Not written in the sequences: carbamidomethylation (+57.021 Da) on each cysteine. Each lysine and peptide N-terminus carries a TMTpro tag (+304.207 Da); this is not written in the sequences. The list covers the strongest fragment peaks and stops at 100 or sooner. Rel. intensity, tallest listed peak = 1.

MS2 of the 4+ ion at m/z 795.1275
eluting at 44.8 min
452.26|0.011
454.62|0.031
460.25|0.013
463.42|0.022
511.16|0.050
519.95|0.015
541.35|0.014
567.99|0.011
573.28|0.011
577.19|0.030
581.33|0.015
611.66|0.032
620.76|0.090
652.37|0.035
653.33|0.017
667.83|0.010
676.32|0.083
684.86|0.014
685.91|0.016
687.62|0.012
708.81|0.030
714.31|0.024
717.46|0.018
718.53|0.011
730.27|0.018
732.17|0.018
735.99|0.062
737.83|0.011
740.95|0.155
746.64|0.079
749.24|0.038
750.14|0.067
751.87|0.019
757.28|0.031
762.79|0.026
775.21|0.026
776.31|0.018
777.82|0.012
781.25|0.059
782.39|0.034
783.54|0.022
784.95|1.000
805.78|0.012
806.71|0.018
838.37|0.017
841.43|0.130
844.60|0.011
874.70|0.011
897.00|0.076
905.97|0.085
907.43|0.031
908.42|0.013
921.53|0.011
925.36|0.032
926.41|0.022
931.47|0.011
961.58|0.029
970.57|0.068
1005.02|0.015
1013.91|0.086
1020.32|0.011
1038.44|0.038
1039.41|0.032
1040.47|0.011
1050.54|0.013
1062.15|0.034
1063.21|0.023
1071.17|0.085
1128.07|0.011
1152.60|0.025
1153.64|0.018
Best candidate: M(ox)EAEGSLNSEELPPHPQS(ph)PPPPPSPR
Probability: 50%
Runners-up: M(ox)EAEGSLNSEELPPHPQSPPPPPS(ph)PR [40%]
Protein: F-box only protein 50 (Nccrp1, G3X9C2) | Protein positions: 14-39 | Taxon: Mus musculus | Neutral mass: 3176.481 Da
Matched peaks, assuming the first: 1013.91: y18++, 676.32: y18+++, 652.37: b3+ +M(ox)EA, 781.25: b4+ +E, 925.36: b6+ +GS, 1038.44: b7+ +L, 1152.60: b8+ +N, 620.76: b9++ +S, 907.43: b6-H2O+, 653.33: b3+ 13C, 782.39: b4+ 13C, 908.42: b6-H2O+ 13C, 926.41: b6+ 13C, 1039.41: b7+ 13C, 1153.64: b8+ 13C

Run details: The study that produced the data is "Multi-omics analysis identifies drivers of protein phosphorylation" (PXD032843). Sample species: Mus musculus. Protein cleavage by trypsin. The data were collected using CID fragmentation. MS2 resolution: low (0.5 m/z tolerance).